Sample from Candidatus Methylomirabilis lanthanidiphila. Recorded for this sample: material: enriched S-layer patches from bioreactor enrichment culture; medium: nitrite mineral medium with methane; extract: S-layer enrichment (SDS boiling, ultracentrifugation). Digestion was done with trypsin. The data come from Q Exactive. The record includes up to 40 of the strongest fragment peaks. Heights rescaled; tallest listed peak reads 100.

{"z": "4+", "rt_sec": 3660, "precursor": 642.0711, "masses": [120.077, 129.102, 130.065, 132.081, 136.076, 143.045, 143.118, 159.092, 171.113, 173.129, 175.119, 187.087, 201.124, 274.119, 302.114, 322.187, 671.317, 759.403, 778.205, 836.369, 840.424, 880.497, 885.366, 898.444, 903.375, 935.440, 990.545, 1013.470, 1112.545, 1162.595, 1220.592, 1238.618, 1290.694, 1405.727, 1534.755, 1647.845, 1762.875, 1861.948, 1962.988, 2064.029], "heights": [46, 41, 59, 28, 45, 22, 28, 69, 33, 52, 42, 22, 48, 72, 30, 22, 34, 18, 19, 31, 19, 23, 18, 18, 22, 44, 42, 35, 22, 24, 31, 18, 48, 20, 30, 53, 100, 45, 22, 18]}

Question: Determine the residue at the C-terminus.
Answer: Residue: arginine (R).

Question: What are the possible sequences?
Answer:
1) DWSLTTVDLEN[Deamidated]KGDAYVRPTQR (fairly high, 90%)

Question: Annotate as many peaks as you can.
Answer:
ion	m/z
immonium Y	136.076
immonium W	159.092
internal SL-CO	173.129
y1	175.119
internal SL	201.124
a2	274.119
b2	302.114
y8	990.545
y10	1162.595
y11	1290.694
y12	1405.727
y13	1534.755
y14	1647.845
y15	1762.875
y16	1861.948
y17	1962.988
y18	2064.029

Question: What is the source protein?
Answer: Nitric-oxide reductase (MELA_02434, A0A564ZL33), residues 287 to 308; the same sequence is also encoded elsewhere (other genes: 1).

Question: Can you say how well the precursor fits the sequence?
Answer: We calculate m/z 642.0700, so the error is +1.8 ppm.

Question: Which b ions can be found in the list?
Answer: b2.